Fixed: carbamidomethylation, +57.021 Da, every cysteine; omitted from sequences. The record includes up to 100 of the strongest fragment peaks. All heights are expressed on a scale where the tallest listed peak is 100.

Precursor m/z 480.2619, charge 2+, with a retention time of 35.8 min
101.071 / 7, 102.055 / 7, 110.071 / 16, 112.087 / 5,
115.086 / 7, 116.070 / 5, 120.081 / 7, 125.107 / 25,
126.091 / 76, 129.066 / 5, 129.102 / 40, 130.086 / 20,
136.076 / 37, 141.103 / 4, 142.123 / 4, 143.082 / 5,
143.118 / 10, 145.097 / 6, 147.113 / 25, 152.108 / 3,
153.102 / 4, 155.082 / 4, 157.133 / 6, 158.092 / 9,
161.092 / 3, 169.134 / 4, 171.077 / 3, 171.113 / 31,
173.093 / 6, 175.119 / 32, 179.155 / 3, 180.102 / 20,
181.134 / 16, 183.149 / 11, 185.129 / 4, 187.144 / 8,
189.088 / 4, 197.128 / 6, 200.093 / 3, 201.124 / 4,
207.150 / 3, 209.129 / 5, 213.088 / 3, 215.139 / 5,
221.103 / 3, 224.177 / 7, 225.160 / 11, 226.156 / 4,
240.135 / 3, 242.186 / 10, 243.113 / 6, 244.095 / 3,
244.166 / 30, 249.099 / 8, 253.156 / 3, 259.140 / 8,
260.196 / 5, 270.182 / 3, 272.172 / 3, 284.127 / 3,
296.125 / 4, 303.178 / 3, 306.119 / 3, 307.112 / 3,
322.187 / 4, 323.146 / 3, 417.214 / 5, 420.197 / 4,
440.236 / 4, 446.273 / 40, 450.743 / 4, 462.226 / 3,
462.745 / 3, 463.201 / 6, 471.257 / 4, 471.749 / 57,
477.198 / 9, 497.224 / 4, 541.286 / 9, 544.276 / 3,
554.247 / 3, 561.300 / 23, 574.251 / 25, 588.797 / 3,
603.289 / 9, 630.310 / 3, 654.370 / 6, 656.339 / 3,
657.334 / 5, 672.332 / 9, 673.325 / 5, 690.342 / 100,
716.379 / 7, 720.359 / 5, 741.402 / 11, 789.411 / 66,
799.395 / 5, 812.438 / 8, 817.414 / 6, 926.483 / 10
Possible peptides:
1. (+42.01)-KVEDGLTR: 0.90
Theoretical neutral mass: 958.5084 Da
Mass error: +0.9 ppm
Intensity explained: 39%
Backbone bonds with an ion: 5 of 7
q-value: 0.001
Observed mass: 958.509 Da
Peak assignments: {"102.06": "imm(E)", "112.09": "imm(R-NH3)", "143.12": "a1", "158.09": "y1-NH3", "171.11": "b1", "175.12": "y1", "242.19": "a2", "253.16": "b2-NH3", "259.14": "y2-NH3", "270.18": "b2", "446.27": "y4", "471.26": "p-H2O++", "471.75": "p-NH3++", "497.22": "b4-NH3", "544.28": "y5-NH3", "554.25": "b5-NH3", "561.30": "y5", "672.33": "y6-H2O", "690.34": "y6", "789.41": "y7"}

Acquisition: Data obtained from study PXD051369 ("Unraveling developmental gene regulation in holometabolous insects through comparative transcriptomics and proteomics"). In terms of species, the sample is from Bombyx mori. The sample: material: whole animal; time: egg, freshly laid (white); stage: egg. Proteolytic enzyme: trypsin. Mass spectrometer Orbitrap Exploris 480, fragmentation HCD.